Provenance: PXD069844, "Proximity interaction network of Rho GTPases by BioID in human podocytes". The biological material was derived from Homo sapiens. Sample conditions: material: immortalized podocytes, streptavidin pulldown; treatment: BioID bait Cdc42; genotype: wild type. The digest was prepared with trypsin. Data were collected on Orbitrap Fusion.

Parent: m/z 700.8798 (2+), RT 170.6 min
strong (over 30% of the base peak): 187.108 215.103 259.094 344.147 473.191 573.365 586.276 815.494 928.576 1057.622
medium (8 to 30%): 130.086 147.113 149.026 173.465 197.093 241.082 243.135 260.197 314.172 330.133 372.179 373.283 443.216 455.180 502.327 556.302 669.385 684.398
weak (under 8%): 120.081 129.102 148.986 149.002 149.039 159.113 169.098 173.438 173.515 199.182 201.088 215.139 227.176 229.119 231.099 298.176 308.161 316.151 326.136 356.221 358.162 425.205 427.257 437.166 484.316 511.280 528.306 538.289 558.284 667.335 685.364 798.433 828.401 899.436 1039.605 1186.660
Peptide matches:
* [Formyl]-SVEELLEAELLK, 0.90
PTMs: formylation on the N-terminus
Chemical formula: C62H105N13O23
Calculated mass: 1399.7446 Da
Intensity explained: 88%
Backbone bonds with an ion: 9 of 11
Protein: Kinectin (KTN1, Q86UP2)
Protein positions: 812-823
Precursor neutral mass: 1399.745 Da
Matched peaks: y1 147.113, y2 260.197, y3 373.283, y4 502.327, y5 573.365, y7 815.494, y8 928.576, y9 1057.622, y10 1186.660, b2 215.103, b3 344.147, b4 473.191, b5 586.276, b7 828.401, b8 899.436, y1-H2O 129.102, y1-NH3 130.086, y4-H2O 484.316, y6-H2O 684.398, y9-H2O 1039.605, b2-H2O 197.093, b3-H2O 326.136, b4-H2O 455.180, a2 187.108, a3 316.151, int(LL-CO) 199.182, int(EA) 201.088, int(EL-CO) 215.139, int(LL) 227.176, int(VE) 229.119, int(EE-CO) 231.099, int(EE-H2O) 241.082, int(EL) 243.135, int(EE) 259.094, int(LEA) 314.172, int(EAE) 330.133, int(ELL) 356.221, int(VEE) 358.162, int(EEL) 372.179, int(LLEA) 427.257, int(LEAE) 443.216